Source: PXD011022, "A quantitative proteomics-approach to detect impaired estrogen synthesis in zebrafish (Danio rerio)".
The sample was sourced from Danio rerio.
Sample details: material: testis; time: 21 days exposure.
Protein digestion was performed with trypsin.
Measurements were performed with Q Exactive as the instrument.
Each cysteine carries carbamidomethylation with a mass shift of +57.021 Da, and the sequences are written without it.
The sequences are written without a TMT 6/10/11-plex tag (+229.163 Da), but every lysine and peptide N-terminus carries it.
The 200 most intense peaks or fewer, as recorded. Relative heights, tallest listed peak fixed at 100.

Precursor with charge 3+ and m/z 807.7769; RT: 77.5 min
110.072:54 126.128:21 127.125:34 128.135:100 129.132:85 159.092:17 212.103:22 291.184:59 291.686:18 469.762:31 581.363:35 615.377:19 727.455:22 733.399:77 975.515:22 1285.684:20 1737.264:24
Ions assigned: 733.40 y7 | 975.52 y9 +IE | 1285.68 y12 +PNV | 581.36 b3 +TLH | 291.18 b3 2+ | 469.76 b6 2+ +VEE | 212.10 int(PN) | 110.07 imm. H | 126.13 reporter ion | 127.13 reporter ion | 128.14 reporter ion | 129.13 reporter ion | 291.69 b3 2+ iso1
Call: TLHVEEVVPNVIEPSFGIGR 90%
Chemical formula: C107[13C]4H178N27[15N]O32
Theoretical neutral mass: 2420.3266 Da
Backbone bonds with an ion: 5 of 19
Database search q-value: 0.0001
Protein's organism: Danio rerio